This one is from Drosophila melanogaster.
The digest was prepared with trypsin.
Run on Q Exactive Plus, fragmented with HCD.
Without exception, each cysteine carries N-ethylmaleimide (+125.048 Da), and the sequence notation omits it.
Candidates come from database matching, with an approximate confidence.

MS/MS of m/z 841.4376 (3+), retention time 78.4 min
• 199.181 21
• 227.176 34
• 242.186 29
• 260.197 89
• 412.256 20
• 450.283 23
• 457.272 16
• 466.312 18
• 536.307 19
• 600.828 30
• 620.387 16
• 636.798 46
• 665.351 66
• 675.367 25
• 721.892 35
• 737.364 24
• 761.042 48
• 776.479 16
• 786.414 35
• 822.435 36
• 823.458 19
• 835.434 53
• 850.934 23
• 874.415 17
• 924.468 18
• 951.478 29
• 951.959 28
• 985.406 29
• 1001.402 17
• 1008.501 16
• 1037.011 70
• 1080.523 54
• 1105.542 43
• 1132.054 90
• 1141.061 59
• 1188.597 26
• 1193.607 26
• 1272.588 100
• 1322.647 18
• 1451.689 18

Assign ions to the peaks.
260.197 y2, 675.367 y6, 822.435 y7, 951.478 y8, 1080.523 y9, 1193.607 y10, 1322.647 y11, 1451.689 y12, 951.959 y17^2+, 1008.501 y18^2+, 1037.011 y19^2+, 1105.542 y20^2+, 737.364 y20^3+, 1141.061 y21^2+, 761.042 y21^3+, 242.186 b2, 450.283 b4, 620.387 b6, 776.479 b8, 457.272 b9^2+, 536.307 b11^2+, 600.828 b12^2+, 665.351 b13^2+, 721.892 b14^2+, 786.414 b15^2+, 850.934 b16^2+, 924.468 b17^2+, 1132.054 b21^2+, 1188.597 b22^2+, 835.434 parent-H2O^3+

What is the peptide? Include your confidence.
#1 LKAHGIGVHSAEEIEEFGKDDLK 99%